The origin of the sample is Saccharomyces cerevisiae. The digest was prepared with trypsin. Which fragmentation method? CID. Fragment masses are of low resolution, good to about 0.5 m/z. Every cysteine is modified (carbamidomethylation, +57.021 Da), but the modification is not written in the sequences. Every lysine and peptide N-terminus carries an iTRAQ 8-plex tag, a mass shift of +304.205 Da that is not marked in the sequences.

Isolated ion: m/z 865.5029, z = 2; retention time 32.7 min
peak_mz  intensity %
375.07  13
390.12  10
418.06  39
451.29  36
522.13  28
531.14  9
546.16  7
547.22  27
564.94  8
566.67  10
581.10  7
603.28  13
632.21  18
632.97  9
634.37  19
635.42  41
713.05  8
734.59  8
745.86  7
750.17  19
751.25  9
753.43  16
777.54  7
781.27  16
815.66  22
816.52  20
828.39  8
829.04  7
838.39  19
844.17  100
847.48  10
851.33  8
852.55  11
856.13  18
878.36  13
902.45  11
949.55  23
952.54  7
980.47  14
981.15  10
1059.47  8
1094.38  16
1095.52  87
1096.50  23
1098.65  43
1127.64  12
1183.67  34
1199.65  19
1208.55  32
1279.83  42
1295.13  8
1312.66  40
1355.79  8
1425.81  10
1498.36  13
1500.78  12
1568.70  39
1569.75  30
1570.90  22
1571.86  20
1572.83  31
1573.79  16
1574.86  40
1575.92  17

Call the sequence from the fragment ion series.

Precursor: m/z 865.5029; charge: 2+; neutral mass: 1728.991 Da.

y ions, from the C-terminus, starting at water plus a proton (19.018):
y1 451.29: +432.27 = K(+304.21)
y2 522.13: +70.84 = A
y3 635.42: +113.29 = L/I
y5 878.36: +242.94 = tentatively D + Q, or E + N, or G + W, or R + S, order unknown
y6 949.55: +71.19 = A
y8 1183.67: +234.12 = tentatively A + Y, or F + S, or H + P, or M(+15.99) + S, order unknown
y9 1312.66: +128.99 = E
MH+ - last y ion: 417.34 = L/I with the terminal +304.21

b ions in order from the N-terminus, measured from a proton (1.007):
b1 418.06: +417.05 = L/I with the terminal +304.21
b2 547.22: +129.16 = E
b3 634.37: +87.15 = S
b4 781.27: +146.90 = F
b5 852.55: +71.28 = A
b6 980.47: +127.92 = Q
b7 1095.52: +115.05 = D
b8 1208.55: +113.03 = L/I
b9 1279.83: +71.28 = A
Between the last b ion and the whole peptide (MH+ - H2O): 432.16 = K(+304.21)

With a calculated mass of 1728.987 Da, LESFAQDLAK is the matched peptide. The ladders do not distinguish L from I.

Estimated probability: 0.99
Fragment annotation: a1 at 390.12; b1 at 418.06; y1 at 451.29; y2 at 522.13; b2 at 547.22; b3 at 634.37; y3 at 635.42; a4 at 753.43; b4 at 781.27; b5 at 852.55; y5 at 878.36; y6 at 949.55; a6 at 952.54; b6 at 980.47; b7 at 1095.52; y8 at 1183.67; b8 at 1208.55; b9 at 1279.83; y9 at 1312.66